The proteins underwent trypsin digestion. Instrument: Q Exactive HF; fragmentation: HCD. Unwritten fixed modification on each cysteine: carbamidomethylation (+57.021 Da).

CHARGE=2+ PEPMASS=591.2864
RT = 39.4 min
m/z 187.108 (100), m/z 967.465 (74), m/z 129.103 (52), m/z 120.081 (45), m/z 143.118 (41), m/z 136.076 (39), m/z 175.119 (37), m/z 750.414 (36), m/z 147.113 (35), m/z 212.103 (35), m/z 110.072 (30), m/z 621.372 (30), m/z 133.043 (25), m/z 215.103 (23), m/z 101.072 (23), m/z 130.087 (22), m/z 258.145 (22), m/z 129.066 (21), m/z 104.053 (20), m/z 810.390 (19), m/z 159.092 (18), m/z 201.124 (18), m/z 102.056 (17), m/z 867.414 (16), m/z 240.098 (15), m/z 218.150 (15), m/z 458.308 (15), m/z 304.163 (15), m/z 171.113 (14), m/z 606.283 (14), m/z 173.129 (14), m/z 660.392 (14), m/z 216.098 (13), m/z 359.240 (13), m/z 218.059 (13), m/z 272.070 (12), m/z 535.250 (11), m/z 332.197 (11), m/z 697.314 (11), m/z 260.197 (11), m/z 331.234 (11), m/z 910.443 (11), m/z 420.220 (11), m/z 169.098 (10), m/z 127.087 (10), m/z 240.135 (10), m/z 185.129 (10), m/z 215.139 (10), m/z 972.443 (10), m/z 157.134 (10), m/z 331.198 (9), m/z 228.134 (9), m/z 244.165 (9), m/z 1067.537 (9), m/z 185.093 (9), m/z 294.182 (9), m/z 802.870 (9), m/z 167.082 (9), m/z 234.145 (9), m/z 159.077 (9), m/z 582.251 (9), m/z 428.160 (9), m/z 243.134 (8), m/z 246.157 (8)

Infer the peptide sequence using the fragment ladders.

Neutral precursor mass: 1180.558 Da, from m/z 591.2864 at charge 2+.

y series (read from the C-terminus; start 19.018, water plus a proton):
y1 175.119: +156.101 = R
y2 246.157: +71.038 = A
y3 359.240: +113.083 = L/I
y4 458.308: +99.068 = V
y5 621.372: +163.064 = Y
y6 750.414: +129.042 = E
y7 910.443: +160.029 = C(+57.02)
y8 967.465: +57.022 = G
Mass difference, last y ion to MH+: 214.10 = tentatively D + V, order unknown

Result: [214.10]GCEYVLAR, incomplete where a mass is shown. Read L as L or I.

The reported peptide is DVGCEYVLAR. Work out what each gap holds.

Gap 214.10 -> DV (214.095)
Total: 1180.555 Da calculated, 1180.558 Da from the precursor.

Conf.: 99%
Peak identities:
  187.108 a2
  967.465 y8
  136.076 imm. Y
  175.119 y1
  750.414 y6
  621.372 y5
  133.043 imm. C(cam)
  215.103 b2
  102.056 imm. E
  458.308 y4
  359.240 y3
  910.443 y7
  246.157 y2